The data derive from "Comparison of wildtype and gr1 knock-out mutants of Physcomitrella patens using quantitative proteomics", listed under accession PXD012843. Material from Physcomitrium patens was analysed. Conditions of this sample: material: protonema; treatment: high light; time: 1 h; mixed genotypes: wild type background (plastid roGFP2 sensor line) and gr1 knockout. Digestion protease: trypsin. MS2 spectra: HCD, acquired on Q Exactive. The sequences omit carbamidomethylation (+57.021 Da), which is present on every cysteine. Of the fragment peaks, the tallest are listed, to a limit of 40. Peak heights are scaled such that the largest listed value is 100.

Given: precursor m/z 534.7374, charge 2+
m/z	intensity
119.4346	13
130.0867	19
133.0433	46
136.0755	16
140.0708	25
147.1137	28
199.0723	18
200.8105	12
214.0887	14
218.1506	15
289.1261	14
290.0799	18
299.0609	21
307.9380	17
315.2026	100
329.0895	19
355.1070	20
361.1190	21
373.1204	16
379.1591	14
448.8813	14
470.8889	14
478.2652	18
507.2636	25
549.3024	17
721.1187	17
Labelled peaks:
y1-NH3	130.0867
imm. C(cam)	133.0433
imm. Y	136.0755
y1	147.1137
y2	218.1506
int(CE)	290.0799
y3	315.2026
int(CEA)	361.1190
b3-H2O	373.1204
y4	478.2652
y5	549.3024
Possible sequences:
1. ETCEAYPAK (prob. 0.99)
Intensity explained: 55% | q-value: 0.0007 | Measured neutral mass: 1067.460 Da